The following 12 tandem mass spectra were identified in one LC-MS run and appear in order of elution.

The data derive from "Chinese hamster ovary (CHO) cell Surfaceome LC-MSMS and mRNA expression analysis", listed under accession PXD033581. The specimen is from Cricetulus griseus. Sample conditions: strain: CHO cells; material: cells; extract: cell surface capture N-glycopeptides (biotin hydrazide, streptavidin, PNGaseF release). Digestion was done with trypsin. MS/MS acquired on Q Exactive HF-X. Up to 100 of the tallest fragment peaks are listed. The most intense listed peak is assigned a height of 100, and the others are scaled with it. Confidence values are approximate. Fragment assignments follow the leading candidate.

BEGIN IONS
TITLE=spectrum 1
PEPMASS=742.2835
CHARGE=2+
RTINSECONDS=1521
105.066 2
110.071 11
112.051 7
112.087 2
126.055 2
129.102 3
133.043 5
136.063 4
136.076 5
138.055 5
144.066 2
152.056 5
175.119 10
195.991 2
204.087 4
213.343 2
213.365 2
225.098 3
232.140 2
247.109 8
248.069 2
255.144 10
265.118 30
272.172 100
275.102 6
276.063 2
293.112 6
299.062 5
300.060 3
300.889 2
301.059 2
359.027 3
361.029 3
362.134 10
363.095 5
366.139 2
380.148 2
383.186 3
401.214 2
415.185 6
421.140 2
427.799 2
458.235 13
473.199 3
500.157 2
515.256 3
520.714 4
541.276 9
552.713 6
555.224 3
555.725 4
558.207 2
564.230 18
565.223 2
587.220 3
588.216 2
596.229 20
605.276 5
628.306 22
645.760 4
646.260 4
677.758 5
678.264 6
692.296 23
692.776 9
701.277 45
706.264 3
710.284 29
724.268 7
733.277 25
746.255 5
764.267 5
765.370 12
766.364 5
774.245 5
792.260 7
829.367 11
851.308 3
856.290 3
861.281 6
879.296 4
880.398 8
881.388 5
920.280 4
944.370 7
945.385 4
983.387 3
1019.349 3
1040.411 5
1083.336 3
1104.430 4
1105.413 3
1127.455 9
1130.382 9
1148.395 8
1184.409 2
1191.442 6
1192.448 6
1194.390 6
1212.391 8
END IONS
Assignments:
110.071  Imm-H
112.087  Imm-R-NH3
136.076  Imm-Y
175.119  y1
225.098  internal HS
248.069  internal C[+58.0055]N-CO
255.144  y2-NH3
265.118  a2
272.172  y2
275.102  b2-H2O
276.063  internal C[+58.0055]N
293.112  b2
362.134  b3-H2O
363.095  internal SC[+58.0055]N
380.148  b3
383.186  y7-CH4SO++
401.214  y3
415.185  y7++
421.140  internal SM[+15.9949]GE
458.235  y4
500.157  internal SC[+58.0055]NH
520.714  y9-CH4SO++
541.276  y5-CH4SO
552.713  y9++
564.230  y10-CH4SO++
587.220  y10-H2O++
596.229  y10++
605.276  y5
628.306  y6-CH4SO
645.760  y11-CH4SO++
646.260  y11-CH4SO++ isotope
677.758  y11++
678.264  y11++ isotope
692.296  y6
710.284  prec-CH4SO++
733.277  prec-H2O++
764.267  a6
774.245  b6-H2O
792.260  b6
829.367  y7
861.281  b7-H2O
879.296  b7
1019.349  b9-CH4SO
1083.336  b9
1104.430  y9
1127.455  y10-CH4SO
1148.395  b10-CH4SO
1191.442  y10
1192.448  y10 isotope
1194.390  b10-H2O
1212.391  b10
Best hit: EYSC[+58.0055]NHSM[+15.9949]GEPR [fairly confident, 90%]

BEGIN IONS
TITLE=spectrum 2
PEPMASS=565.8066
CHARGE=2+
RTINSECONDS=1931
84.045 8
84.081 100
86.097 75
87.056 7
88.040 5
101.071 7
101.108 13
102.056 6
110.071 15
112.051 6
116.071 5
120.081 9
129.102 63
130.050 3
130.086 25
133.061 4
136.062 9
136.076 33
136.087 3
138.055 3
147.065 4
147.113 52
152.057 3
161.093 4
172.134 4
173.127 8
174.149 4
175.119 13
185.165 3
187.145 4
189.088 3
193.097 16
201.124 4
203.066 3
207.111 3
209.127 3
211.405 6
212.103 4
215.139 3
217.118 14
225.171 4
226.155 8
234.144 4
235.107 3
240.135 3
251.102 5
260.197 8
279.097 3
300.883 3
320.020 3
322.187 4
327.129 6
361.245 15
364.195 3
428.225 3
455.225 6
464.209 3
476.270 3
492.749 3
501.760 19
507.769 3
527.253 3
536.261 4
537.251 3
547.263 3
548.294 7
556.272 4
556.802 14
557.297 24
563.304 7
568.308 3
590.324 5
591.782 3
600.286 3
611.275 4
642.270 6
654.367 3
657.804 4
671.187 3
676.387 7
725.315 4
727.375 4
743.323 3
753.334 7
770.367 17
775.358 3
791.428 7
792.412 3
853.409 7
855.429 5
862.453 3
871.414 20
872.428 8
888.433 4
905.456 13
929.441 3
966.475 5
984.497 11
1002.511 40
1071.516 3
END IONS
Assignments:
84.081  Imm-K-NH3
86.097  Imm-L/I
87.056  Imm-N
88.040  Imm-D
101.108  a1
129.102  y1-H2O
130.086  y1-NH3
147.113  y1
173.127  internal LS-CO
187.145  internal TI-CO
201.124  internal LS
203.066  internal SD
209.127  b2-NH3
212.103  internal PN
215.139  internal TI
226.155  b2
260.197  y2
322.187  b3-H2O
327.129  internal PNN[Deamidated]
361.245  y3
455.225  b4
476.270  y4
492.749  b9++
501.760  y9++
556.802  prec-H2O++
557.297  prec-NH3++
563.304  y5
568.308  b5
642.270  internal PNN[Deamidated]LSD
676.387  y6
753.334  b7-NH3
770.367  b7
853.409  b8-H2O
871.414  b8
888.433  y8-NH3
905.456  y8
984.497  b9
1002.511  y9
Best hit: KPNN[Deamidated]LSDTIK [fairly confident, 90%]; KPN[Deamidated]NLSDTIK [doubtful, 5%]
PTMs: deamidation on N4; Order taken from the database: N3-N4

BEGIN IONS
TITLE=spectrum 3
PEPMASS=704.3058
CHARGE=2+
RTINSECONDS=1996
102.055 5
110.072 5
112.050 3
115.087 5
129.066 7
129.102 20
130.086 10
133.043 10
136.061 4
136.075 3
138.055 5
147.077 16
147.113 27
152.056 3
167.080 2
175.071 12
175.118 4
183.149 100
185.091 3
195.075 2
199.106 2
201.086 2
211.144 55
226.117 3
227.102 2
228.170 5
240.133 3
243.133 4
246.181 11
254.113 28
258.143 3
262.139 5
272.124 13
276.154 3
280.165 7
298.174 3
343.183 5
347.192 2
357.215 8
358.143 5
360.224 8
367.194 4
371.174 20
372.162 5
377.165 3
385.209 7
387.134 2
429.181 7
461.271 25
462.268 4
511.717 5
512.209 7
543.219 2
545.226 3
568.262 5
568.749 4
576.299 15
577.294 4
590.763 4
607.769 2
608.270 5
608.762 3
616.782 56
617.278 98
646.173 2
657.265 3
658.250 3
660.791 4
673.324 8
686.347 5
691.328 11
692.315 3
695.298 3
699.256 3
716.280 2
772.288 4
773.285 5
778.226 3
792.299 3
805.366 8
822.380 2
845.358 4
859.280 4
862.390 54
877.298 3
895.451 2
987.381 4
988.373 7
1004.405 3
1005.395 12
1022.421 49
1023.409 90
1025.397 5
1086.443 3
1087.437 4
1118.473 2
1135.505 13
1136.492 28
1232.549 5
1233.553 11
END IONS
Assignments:
129.102  y1-H2O
130.086  y1-NH3
147.077  a2
147.113  y1
167.080  internal SP-H2O
175.071  b2
183.149  internal PL-CO
185.091  internal SP
211.144  internal PL
228.170  y2-H2O
246.181  y2
254.113  b3-H2O
272.124  b3
280.165  internal SPL-H2O
298.174  internal SPL
357.215  a4
360.224  y3
367.194  b4-H2O
372.162  internal PLC[+58.0055]
385.209  b4
429.181  internal PLC[+58.0055]G
461.271  y4
512.209  y9++
568.749  y10++
576.299  y5
608.270  y11-H2O++
608.762  y11-NH3++
617.278  y11++
658.250  internal PLC[+58.0055]GNN[+0.9840]
660.791  y12++
691.328  y6
695.298  prec-H2O++
805.366  y7
845.358  y8-NH3
862.390  y8
1005.395  y9-H2O
1023.409  y9
1118.473  y10-H2O
1136.492  y10
1233.553  y11
Best hit: SSPLC[+58.0055]GNN[+0.9840]DTNVK [fairly confident, 90%]

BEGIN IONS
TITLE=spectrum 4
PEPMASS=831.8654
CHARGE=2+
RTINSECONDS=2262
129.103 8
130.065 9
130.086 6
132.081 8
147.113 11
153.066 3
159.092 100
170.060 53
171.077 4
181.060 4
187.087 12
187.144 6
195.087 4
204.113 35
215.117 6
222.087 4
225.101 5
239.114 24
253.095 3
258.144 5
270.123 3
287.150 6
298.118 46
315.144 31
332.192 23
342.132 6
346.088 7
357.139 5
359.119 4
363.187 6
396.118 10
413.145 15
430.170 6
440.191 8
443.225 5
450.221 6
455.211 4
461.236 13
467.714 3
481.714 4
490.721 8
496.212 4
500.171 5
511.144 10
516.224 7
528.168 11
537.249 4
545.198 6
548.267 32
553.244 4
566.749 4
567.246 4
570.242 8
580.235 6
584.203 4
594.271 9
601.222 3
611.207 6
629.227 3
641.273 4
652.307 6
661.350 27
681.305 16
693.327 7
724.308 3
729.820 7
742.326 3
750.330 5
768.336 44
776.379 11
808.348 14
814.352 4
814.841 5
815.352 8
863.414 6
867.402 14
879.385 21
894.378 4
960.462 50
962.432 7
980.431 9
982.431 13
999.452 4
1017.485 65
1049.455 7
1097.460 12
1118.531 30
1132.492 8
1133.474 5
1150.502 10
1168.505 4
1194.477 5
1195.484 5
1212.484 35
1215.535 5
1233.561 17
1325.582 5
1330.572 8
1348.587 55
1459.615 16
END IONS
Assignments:
129.103  y1-H2O
130.086  y1-NH3
147.113  y1
159.092  Imm-W
258.144  y2-NH3
287.150  a2
298.118  b2-NH3
315.144  b2
332.192  y3
357.139  internal GPSD
359.119  internal QN[Deamidated]D
413.145  b3-NH3
430.170  b3
443.225  y4-H2O
461.236  y4
528.168  b4-NH3
545.198  b4
548.267  y5
661.350  y6
729.820  y14-H2O++
776.379  y7
863.414  y8
960.462  y9
1017.485  y10
1097.460  b10-H2O
1118.531  y11
1233.561  y12
1330.572  y13-H2O
1348.587  y13
1459.615  y14-NH3
Best hit: WQN[Deamidated]DTGPSDLSEGQK [confident, 99%]
PTMs: deamidation on N3; Order taken from the database: W1-Q2, G13-Q14

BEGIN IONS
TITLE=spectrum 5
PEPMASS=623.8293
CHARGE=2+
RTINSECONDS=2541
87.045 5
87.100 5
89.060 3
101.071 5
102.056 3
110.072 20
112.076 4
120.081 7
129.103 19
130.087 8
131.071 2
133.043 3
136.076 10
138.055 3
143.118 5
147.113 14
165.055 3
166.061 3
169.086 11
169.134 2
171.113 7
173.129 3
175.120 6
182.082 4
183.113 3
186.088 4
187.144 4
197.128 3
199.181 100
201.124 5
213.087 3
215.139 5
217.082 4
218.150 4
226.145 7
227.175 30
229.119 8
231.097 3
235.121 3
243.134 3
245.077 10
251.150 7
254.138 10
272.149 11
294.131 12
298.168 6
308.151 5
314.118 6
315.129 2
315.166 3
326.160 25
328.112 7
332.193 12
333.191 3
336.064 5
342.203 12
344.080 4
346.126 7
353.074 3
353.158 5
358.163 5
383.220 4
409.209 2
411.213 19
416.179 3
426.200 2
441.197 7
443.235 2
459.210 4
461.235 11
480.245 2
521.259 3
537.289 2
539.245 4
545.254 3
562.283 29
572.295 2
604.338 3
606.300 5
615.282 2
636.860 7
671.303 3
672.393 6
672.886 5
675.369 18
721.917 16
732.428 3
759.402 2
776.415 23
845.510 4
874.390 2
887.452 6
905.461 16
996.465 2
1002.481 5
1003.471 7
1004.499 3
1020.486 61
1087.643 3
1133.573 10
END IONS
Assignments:
102.056  Imm-E
129.103  y1-H2O
130.087  y1-NH3
147.113  y1
186.088  internal NA
187.144  internal TL-CO
197.128  internal TL-H2O
199.181  a2
201.124  y2-NH3
213.087  internal ET-H2O
215.139  internal TL
217.082  internal N[Deamidated]E-CO
218.150  y2
227.175  b2
229.119  internal LN[Deamidated]
231.097  internal ET
245.077  internal N[Deamidated]E
315.129  internal ENA
315.166  y3-NH3
328.112  internal N[Deamidated]ET-H2O
332.193  y3
342.203  b3
346.126  internal N[Deamidated]ET
358.163  internal LN[Deamidated]E
416.179  internal TENA
459.210  internal LN[Deamidated]ET
461.235  y4
545.254  y5-NH3
562.283  y5
572.295  b5
675.369  y6
776.415  y7
887.452  y8-H2O
905.461  y8
1002.481  y9-H2O
1020.486  y9
1133.573  y10
Best hit: LLN[Deamidated]ETLTENAK [confident, 99%]
PTMs: deamidation on N3; Order taken from the database: none

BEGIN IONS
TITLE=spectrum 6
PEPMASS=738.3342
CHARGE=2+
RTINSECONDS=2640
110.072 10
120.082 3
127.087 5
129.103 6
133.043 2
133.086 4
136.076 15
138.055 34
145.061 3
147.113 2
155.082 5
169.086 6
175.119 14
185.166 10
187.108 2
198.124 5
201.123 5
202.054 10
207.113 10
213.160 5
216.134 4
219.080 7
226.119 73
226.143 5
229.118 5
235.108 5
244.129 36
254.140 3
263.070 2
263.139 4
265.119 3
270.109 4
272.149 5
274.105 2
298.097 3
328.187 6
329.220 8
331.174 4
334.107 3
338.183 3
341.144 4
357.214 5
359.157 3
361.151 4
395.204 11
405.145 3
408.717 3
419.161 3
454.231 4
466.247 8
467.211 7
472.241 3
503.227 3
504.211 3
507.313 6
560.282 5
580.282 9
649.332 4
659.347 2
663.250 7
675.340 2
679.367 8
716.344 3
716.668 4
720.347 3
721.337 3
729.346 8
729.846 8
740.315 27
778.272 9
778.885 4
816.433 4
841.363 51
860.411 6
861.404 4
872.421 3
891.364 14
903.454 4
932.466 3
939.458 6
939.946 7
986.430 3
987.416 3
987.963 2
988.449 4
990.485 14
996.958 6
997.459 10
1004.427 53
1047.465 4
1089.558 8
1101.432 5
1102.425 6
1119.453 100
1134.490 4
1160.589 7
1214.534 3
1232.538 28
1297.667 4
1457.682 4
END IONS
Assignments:
136.076  Imm-Y
145.061  b2
175.119  y1
216.134  a3
226.119  b3-H2O
244.129  b3
329.220  a4
338.183  y2
357.214  b4
395.204  y3
454.231  b5-NH3
580.282  y5
1102.425  y9-NH3
1119.453  y9
1214.534  y10-H2O
1232.538  y10
Best hit: GSVINYTC[+58.0055]NAGYR [fairly confident, 90%]

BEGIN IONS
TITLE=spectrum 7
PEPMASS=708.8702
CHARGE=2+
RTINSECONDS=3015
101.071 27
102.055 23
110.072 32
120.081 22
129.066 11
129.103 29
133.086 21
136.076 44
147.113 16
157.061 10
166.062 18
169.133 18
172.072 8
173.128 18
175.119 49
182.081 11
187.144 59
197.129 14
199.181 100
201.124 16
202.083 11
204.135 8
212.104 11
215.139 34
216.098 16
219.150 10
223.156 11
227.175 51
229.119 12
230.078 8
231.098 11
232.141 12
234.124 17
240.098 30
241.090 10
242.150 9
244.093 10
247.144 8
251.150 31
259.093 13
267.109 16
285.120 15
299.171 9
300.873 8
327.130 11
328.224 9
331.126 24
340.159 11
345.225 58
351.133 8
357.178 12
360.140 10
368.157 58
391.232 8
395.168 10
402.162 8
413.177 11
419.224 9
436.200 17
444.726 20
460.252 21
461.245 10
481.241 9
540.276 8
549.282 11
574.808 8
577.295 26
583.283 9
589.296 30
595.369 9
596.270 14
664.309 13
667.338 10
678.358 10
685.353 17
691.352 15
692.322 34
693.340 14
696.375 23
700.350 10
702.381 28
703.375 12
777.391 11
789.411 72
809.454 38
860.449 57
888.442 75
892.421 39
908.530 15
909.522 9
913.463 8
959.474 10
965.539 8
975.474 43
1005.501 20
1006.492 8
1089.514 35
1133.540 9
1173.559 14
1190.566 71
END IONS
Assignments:
102.055  Imm-E
175.119  y1
199.181  a2
227.175  b2
328.224  b3
331.126  internal TNN[Deamidated]
345.225  y3
402.162  internal TNN[Deamidated]A
460.252  y4
589.296  y5
685.353  y6-NH3
702.381  y6
789.411  y7
860.449  y8
975.474  y9
1089.514  y10
1190.566  y11
Best hit: LLTNN[Deamidated]ASLEDGLR [confident, 99%]
PTMs: deamidation on N5; Order taken from the database: G11-L12

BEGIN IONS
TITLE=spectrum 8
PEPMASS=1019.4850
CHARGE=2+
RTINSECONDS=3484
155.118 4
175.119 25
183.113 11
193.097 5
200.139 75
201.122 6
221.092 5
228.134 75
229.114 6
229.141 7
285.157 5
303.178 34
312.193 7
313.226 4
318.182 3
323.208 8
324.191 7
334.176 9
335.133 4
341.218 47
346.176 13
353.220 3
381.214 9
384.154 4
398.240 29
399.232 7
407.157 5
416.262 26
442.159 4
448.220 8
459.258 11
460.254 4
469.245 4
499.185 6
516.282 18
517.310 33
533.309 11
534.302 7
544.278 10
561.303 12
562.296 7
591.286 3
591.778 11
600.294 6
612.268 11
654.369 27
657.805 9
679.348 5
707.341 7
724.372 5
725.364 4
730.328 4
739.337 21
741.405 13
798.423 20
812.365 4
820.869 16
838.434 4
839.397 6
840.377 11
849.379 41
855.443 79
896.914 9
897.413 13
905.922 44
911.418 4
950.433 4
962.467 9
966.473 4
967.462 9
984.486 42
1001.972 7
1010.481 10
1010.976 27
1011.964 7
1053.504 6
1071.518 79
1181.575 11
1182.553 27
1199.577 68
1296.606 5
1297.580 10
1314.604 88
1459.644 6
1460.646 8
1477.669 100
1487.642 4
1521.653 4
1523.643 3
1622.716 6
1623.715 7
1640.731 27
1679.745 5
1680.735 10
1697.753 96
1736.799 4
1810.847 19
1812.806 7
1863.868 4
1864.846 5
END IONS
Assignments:
175.119  y1
193.097  internal GY-CO
200.139  a2
221.092  internal GY
228.134  b2
303.178  y2
313.226  a3
323.208  b3-H2O
324.191  b3-NH3
334.176  internal LGY
341.218  b3
381.214  b4-NH3
384.154  internal GYY
398.240  b4
399.232  y3-NH3
407.157  internal YN[Deamidated]Q
416.262  y3
442.159  internal YYN[Deamidated]
499.185  internal GYYN[Deamidated]
517.310  y4
533.309  a5
544.278  b5-NH3
561.303  b5
591.286  y11-H2O++
591.778  y11-NH3++
600.294  y11++
654.369  y5
657.805  y12++
707.341  b6-NH3
724.372  b6
730.328  y13-H2O++
739.337  y13++
741.405  y6
798.423  y7
820.869  y14++
839.397  b7
840.377  y15-H2O++
849.379  y15++
855.443  y8
896.914  y16-H2O++
897.413  y16-NH3++
905.922  y16++
950.433  b8-NH3
962.467  y17++
966.473  y9-H2O
984.486  y9
1010.481  prec-H2O++
1010.976  prec-NH3++
1053.504  y10-H2O
1071.518  y10
1181.575  y11-H2O
1182.553  y11-NH3
1199.577  y11
1297.580  b12
1314.604  y12
1459.644  y13-H2O
1460.646  y13-NH3
1477.669  y13
1521.653  b14
1622.716  b15
1623.715  y14-NH3
1640.731  y14
1679.745  y15-H2O
1680.735  y15-NH3
1697.753  y15
1810.847  y16
1863.868  b17
Best hit: NLLGYYN[Deamidated]QSEGGSHTIQR [confident, 99%]
PTMs: deamidation on N7; Order taken from the database: none

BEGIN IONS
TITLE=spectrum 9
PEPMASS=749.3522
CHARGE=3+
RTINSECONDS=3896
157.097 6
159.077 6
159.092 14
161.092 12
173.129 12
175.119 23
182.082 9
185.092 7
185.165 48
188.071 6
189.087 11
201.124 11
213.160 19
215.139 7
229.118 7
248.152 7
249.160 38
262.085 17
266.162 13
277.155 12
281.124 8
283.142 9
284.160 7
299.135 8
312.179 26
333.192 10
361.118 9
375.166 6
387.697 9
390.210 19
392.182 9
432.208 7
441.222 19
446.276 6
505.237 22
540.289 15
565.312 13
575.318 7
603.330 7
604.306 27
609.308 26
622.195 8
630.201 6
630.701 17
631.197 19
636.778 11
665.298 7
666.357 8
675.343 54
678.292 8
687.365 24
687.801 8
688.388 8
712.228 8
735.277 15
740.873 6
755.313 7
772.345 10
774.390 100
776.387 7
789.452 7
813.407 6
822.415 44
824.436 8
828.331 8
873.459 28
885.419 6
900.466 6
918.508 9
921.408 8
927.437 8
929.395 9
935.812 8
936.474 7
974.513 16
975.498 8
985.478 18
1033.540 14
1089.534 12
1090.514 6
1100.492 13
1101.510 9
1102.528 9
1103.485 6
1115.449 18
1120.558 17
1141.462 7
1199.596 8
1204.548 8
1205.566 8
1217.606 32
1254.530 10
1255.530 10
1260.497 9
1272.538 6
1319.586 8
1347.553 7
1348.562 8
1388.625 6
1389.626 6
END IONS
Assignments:
175.119  y1
248.152  b2-H2O
266.162  b2
312.179  y2
387.697  y6++
441.222  y3
540.289  y4
565.312  b5
636.778  b11++
666.357  b6
678.292  b12-H2O++
687.365  y5
774.390  y6
873.459  y7
974.513  y8
1089.534  y9
1254.530  b11-H2O
1255.530  b11-NH3
1319.586  y11
Best hit: HKAN[Deamidated]ITFNDN[Deamidated]DTVSFVEHR [fairly confident, 85%]
PTMs: deamidation on N4 and deamidation on N10; Order taken from the database: H1-K2, A3-I5, F7-N8, D9-N10

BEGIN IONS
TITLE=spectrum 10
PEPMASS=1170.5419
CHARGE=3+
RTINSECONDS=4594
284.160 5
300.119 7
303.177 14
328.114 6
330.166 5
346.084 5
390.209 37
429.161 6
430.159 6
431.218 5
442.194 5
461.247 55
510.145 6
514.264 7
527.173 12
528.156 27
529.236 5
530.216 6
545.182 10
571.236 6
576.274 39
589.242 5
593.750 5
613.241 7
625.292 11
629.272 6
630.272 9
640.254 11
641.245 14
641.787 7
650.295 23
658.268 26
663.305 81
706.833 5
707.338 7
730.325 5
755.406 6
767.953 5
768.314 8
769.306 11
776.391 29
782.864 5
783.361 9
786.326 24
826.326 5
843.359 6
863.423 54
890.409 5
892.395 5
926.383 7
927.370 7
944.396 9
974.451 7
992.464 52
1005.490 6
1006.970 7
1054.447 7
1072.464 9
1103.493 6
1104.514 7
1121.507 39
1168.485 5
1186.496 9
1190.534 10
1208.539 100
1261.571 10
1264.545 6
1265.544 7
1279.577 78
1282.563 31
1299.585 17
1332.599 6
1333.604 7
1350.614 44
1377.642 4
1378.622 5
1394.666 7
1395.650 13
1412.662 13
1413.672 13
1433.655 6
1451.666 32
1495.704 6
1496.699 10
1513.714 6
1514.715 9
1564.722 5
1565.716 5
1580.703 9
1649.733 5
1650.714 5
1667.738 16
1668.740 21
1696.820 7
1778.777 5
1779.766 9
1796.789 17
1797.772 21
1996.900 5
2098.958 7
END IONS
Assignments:
303.177  y2
330.166  internal SIE
390.209  y3
430.159  b4
461.247  y4
527.173  b5-H2O
528.156  b5-NH3
545.182  b5
576.274  y5
630.272  a6
640.254  b6-H2O
641.245  b6-NH3
658.268  b6
663.305  y6
768.314  b7-H2O
769.306  b7-NH3
776.391  y7
786.326  b7
826.326  b8-NH3
863.423  y8
926.383  b9-H2O
927.370  b9-NH3
944.396  b9
974.451  y9-H2O
992.464  y9
1054.447  b10-H2O
1072.464  b10
1103.493  y10-H2O
1121.507  y10
1168.485  b11-H2O
1186.496  b11
1190.534  y11-H2O
1208.539  y11
1261.571  y12-H2O
1279.577  y12
1282.563  b12-NH3
1299.585  b12
1332.599  y13-H2O
1333.604  y13-H2O isotope
1350.614  y13
1394.666  b13-H2O
1395.650  b13-NH3
1412.662  b13
1413.672  b13 isotope
1433.655  y14-H2O
1451.666  y14
1495.704  b14-H2O
1496.699  b14-NH3
1513.714  b14
1514.715  b14 isotope
1580.703  y15
1649.733  y16-H2O
1650.714  y16-NH3
1667.738  y16
1668.740  y16 isotope
1778.777  y17-H2O
1779.766  y17-NH3
1796.789  y17
1996.900  y19
Best hit: QADDDIQGTQNLLTSIESETAASEESLSN[Deamidated]ASQR [confident, 99%]
PTMs: deamidation on N29; Order taken from the database: Q1-D4, G8-T9, S15-I16, Q32-R33

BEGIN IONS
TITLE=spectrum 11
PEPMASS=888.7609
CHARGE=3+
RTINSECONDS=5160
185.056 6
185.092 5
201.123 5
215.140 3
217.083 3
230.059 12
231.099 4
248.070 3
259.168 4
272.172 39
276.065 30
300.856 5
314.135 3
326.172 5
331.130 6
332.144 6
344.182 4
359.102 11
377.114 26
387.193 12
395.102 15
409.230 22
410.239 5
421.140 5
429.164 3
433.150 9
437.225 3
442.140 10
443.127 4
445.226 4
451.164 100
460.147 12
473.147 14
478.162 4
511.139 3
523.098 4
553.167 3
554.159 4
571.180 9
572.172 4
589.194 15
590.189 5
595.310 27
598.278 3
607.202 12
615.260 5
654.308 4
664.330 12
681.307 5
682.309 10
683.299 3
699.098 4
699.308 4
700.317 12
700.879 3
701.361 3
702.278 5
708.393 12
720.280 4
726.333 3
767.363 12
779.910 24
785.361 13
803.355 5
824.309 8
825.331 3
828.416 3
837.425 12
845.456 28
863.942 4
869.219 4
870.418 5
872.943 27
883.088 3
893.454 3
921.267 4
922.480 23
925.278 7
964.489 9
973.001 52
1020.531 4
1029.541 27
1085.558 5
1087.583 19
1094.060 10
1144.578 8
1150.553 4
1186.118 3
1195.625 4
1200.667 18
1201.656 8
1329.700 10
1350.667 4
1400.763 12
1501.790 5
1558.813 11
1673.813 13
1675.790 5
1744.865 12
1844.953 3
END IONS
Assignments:
201.123  internal TV
215.140  internal IT
231.099  internal TE
248.070  a2
272.172  y2
276.065  b2
314.135  internal TTE-H2O
326.172  internal TEI-H2O
332.144  internal TTE
344.182  internal TEI
359.102  b3-H2O
377.114  b3
409.230  y3
445.226  internal TTEI
460.147  b4-H2O
478.162  b4
589.194  b5-H2O
595.310  y4
607.202  b5
700.879  y11++
702.278  b6-H2O
708.393  y5
720.280  b6
779.910  y13++
828.416  y6-NH3
837.425  y14++
845.456  y6
863.942  y15-H2O++
872.943  y15++
883.088  prec-NH3+++
922.480  y16++
964.489  y17-NH3++
973.001  y17++
1020.531  y18-H2O++
1029.541  y18++
1085.558  y19-NH3++
1087.583  y8
1094.060  y19++
1144.578  y20++
1186.118  y21-H2O++
1200.667  y9
1329.700  y10
1400.763  y11
1501.790  y12
1558.813  y13
1744.865  y15
Best hit: C[+58.0055]NTTEITVAN[+0.9840]GTAELLEHIWHPR [fairly confident, 90%]

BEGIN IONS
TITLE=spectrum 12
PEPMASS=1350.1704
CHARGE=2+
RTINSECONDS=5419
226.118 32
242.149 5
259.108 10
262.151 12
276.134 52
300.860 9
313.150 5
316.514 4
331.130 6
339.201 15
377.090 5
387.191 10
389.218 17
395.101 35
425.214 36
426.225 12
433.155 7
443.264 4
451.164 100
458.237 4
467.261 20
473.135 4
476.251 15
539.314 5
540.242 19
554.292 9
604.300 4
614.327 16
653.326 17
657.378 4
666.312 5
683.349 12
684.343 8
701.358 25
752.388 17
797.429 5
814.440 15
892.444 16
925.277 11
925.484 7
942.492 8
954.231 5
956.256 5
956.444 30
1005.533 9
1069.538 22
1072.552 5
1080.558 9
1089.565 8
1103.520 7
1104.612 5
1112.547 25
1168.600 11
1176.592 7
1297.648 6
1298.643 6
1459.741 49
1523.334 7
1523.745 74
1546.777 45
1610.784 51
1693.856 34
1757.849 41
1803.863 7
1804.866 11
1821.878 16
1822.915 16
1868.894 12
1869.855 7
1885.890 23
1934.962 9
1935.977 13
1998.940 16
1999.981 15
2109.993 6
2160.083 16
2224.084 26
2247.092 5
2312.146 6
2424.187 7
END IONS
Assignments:
226.118  internal PQ
242.149  internal QI
259.108  b2-NH3
262.151  y2
276.134  b2
313.150  internal SPQ
339.201  internal PQL
389.218  b3
425.214  y3
458.237  b4-H2O
467.261  internal PQLQ
476.251  b4
540.242  y4
614.327  internal PQLQF
653.326  y5
683.349  b6-H2O
684.343  b6-NH3
701.358  b6
752.388  y6
797.429  b7-NH3
814.440  b7
892.444  y8-CH4SO
925.484  b8-NH3
942.492  b8
956.444  y8
1005.533  y9-CH4SO
1069.538  y9
1072.552  b9-NH3
1089.565  b9
1112.547  y19++
1168.600  y10
1176.592  b10
1297.648  y11
1298.643  y11 isotope
1459.741  y13-CH4SO
1523.745  y13
1546.777  y14-CH4SO
1610.784  y14
1757.849  y15
1868.894  y16-NH3
1885.890  y16
2109.993  y18-NH3
2160.083  b19
2224.084  y19
2424.187  y21
Best hit: FQISPQLQFSPEEVLGM[Oxidation]VLN[Deamidated]YSR [confident, 99%]
PTMs: oxidation on M17 and deamidation on N20; Order taken from the database: F1-Q2, P5-Q6, P11-E12, G16-M17, S22-R23